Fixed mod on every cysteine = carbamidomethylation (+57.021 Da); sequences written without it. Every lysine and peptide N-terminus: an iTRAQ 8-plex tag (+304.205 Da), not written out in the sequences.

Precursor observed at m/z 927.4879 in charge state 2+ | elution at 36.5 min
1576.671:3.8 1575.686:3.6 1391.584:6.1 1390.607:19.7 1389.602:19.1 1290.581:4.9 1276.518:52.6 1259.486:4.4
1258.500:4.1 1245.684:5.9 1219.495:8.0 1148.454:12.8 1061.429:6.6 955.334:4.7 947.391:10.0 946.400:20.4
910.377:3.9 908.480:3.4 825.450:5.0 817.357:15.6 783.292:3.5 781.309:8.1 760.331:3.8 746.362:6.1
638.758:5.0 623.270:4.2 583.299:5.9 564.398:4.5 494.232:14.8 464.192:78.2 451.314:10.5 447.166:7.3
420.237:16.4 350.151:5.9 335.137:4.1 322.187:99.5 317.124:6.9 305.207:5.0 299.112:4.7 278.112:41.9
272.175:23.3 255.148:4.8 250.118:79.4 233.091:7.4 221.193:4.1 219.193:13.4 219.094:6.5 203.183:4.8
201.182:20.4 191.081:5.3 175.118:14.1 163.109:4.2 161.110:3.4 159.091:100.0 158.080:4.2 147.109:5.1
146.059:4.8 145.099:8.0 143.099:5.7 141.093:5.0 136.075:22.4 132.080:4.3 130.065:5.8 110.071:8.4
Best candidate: DYYLSNDDIK, probability 0.90
Calculated mass: 1852.9668 Da
Error: -3.0 ppm
Explained intensity: 8%
Cleavages seen: 5 of 9
Order not shown by the fragments: L4-D8
Peak assignments: 451.314 (y1 +K) | 564.398 (y2 +I) | 420.237 (b1 +D) | 583.299 (b2 +Y) | 746.362 (b3 +Y) | 1290.581 (b8) | 136.075 (imm Y)

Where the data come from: The sample was taken from Penaeus vannamei. Recorded for this sample: material: hepatopancreas; treatment: white spot syndrome virus infection; time: 12 h post infection. Enzymatic digestion was performed using trypsin. Note that the instrument was Q Exactive HF.